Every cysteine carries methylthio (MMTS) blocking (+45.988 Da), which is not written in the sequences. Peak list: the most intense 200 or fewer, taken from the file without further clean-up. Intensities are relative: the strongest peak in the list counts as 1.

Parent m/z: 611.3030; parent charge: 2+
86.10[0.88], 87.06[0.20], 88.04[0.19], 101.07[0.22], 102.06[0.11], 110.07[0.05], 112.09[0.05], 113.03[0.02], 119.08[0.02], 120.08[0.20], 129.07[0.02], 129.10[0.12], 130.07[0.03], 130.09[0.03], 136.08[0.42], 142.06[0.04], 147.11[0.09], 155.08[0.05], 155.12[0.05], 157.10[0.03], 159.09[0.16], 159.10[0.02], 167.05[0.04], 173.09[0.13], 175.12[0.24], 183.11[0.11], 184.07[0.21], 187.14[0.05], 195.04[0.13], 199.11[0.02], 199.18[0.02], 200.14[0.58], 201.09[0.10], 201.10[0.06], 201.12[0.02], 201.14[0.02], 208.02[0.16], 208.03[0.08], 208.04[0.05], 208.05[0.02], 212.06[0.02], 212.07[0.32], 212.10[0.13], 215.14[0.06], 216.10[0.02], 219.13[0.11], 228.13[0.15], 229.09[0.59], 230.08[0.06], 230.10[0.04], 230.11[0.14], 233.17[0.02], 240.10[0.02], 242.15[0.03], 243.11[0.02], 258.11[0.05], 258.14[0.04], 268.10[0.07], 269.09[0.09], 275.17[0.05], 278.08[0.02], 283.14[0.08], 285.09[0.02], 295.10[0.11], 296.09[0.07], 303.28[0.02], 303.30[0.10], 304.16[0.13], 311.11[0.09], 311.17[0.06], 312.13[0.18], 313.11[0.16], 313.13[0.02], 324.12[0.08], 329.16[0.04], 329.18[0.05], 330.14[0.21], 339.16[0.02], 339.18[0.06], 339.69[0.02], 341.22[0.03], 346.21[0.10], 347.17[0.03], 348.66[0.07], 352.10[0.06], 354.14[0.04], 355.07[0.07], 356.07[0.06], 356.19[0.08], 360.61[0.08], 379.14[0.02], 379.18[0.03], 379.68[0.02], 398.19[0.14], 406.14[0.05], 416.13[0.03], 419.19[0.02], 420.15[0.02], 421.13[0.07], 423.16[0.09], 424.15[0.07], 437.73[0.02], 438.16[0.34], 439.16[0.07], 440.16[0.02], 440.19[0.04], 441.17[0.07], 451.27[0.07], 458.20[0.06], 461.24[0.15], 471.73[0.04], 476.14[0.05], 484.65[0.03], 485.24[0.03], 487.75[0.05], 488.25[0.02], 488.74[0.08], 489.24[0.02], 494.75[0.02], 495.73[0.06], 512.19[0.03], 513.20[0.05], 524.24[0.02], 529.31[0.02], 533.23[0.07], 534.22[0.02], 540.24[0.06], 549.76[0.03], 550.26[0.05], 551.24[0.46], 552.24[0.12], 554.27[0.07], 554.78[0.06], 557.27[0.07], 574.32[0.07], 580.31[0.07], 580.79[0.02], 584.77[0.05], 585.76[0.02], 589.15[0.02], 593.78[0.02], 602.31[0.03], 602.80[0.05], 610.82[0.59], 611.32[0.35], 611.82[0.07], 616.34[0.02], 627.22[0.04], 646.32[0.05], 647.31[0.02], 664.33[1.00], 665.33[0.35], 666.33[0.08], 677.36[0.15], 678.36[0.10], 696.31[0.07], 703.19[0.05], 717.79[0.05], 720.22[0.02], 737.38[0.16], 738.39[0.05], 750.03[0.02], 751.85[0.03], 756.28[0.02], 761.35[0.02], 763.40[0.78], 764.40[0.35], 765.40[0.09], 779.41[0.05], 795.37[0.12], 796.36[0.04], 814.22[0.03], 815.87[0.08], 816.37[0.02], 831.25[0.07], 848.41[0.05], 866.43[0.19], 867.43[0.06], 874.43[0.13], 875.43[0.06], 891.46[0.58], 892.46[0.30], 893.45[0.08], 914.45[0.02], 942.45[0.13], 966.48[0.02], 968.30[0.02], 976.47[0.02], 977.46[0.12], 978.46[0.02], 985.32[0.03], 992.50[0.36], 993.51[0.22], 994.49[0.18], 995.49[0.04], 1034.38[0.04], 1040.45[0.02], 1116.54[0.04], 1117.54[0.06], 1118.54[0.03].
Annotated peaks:
* 147.11 = y1+ +K
* 275.17 = y2+ +Q
* 346.21 = y3+ +A
* 461.24 = y4+ +D
* 574.32 = y5+ +I
* 737.38 = y6+ +Y
* 866.43 = y7+ +E
* 994.49 = y8+ +Q
* 228.13 = b2+ +NL
* 356.19 = b3+ +Q
* 485.24 = b4+ +E
* 129.10 = y1-H2O+
* 130.09 = y1-NH3+
* 258.14 = y2-NH3+
* 329.18 = y3-NH3+
* 848.41 = y7-H2O+
* 976.47 = y8-H2O+
* 977.46 = y8-NH3+
* 488.74 = y8-H2O++
* 339.16 = b3-NH3+
* 87.06 = a1+
* 200.14 = a2+
* 602.31 = prec-H2O++
* 602.80 = prec-NH3++
* 86.10 = immonium L/I
* 88.04 = immonium D
* 101.07 = immonium Q
* 102.06 = immonium E
* 136.08 = immonium Y
* 489.24 = y8-H2O++ isotope
* 738.39 = y6+ isotope
* 867.43 = y7+ isotope
* 978.46 = y8-NH3+ isotope
* 995.49 = y8+ isotope
Best match: NLQEYIDAQK (very likely)
Mods: none | Molecular formula: C53H84N14O19 | Mass error: -10.0 ppm | Intensity explained: 23% | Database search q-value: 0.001 | Species: Mus musculus | Neutral mass: 1220.591 Da | Order not shown by the fragments: N1-L2
Probable second peptide in the scan: NNTQVLINCR, 2+, precursor 610.80. Ions: y1+ 175.12, b2+ 229.09, y2+ 324.12, b3+ 330.14, y3+ 438.16, b4+ 458.20, y4+ 551.24, b5+ 557.27, y5+ 664.33, y6+ 763.40, y7+ 891.46, y8+ 992.50

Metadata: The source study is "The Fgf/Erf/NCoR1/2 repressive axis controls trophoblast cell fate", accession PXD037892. The sample was prepared from Mus musculus. Sample details: strain: TSGFP trophoblast stem cell line; material: trophoblast stem cells; genotype: Tbl1x-3xFlag overexpression; treatment: PD0325901; dose: 3 µM; extract: anti-FLAG co-immunoprecipitation of nuclear extract, on-bead digest; method: Q Exactive HF. Digestion: trypsin. Fragment ions were generated by HCD.